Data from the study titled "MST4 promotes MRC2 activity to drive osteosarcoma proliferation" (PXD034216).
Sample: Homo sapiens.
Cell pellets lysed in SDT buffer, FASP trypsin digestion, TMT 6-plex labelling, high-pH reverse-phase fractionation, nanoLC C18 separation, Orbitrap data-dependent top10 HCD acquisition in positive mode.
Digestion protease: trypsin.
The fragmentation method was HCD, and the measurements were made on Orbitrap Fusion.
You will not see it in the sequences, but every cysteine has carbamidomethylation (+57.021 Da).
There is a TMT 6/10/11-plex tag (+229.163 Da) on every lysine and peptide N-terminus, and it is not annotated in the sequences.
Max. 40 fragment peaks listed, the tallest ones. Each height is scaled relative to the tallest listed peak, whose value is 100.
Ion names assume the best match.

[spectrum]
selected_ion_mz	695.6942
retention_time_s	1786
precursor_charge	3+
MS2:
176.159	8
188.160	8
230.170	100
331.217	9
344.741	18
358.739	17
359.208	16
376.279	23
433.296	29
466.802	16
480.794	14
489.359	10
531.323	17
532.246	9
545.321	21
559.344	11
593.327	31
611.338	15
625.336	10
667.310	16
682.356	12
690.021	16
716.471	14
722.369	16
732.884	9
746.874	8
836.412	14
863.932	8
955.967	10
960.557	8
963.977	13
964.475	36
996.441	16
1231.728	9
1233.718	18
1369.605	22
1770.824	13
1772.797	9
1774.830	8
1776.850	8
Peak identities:
mz,ion
376.279,y1
433.296,y2
593.327,y3
722.369,y4
836.412,y5
996.441,y6
1369.605,y9
863.932,y10²⁺
359.208,b1
716.471,b2
358.739,b2²⁺
480.794,b4²⁺
545.321,b5²⁺
625.336,b6²⁺
682.356,b7²⁺
746.874,b8²⁺
331.217,a1
690.021,precursor-NH3³⁺
230.170,cleaved tag
Peptide matches:
* EKPFECNECGK | 99%
Mods: only the fixed ones | Formula: C81[13C]12H148N19[15N]3O27S2 | Mass error: -1.5 ppm | Intensity explained: 60% | Bond coverage: 9 of 10 | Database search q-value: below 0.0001 | Order not fixed by the main ion series: P3-F4